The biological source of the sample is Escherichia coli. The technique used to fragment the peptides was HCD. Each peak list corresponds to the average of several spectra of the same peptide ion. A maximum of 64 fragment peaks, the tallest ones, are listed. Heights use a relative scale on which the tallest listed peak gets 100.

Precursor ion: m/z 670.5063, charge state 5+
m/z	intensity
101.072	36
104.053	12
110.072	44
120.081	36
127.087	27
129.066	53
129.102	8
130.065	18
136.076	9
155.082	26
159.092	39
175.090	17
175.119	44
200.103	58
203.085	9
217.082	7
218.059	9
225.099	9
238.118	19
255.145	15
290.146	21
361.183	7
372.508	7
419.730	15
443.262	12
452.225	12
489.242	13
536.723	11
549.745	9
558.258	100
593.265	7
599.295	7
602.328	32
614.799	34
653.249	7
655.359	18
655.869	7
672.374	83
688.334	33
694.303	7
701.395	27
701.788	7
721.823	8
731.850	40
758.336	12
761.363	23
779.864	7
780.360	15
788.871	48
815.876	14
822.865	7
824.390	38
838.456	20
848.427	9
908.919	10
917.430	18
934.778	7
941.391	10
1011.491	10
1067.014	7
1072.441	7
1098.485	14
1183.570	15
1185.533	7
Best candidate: GAAMGC[Carbamidomethyl]SNPHPHGQIWANSFLPNEAEREDR
Confidence: high
Modified residues: carbamidomethylation on C6 | Share of listed intensity explained: 61% | Cleavages seen: 13 of 29 | Residues the ladder does not order: G1-A2, M4-H10, P11-Q14, P22-E28
What each peak is:
ion	m/z
y(1) +R	175.12
y(2) +D	290.15
y(9) 2+	558.26
y(9) 3+	372.51
y(10) 2+ +L	614.80
y(11) 2+ +F	688.33
y(12) 2+ +S	731.85
y(13) 2+ +N	788.87
y(14) 2+ +A	824.39
y(15) 2+ +W	917.43
y(20) 2+	1183.57
b(2) +GA	129.07
b(3) +A	200.10
b(14) 2+	701.79
b(15) 2+ +I	758.34
y(9)-NH3	1098.49
y(9)-NH3 2+	549.75
y(13)-H2O 2+	779.86
y(13)-NH3 2+	780.36
y(14)-NH3 2+	815.88
y(15)-NH3 2+	908.92
a(2)	101.07
int AM-CO	175.09
int AM	203.09
int GC[Carbamidomethyl]	218.06
Imm-M	104.05
Imm-H	110.07
Imm-F	120.08
Imm-W	159.09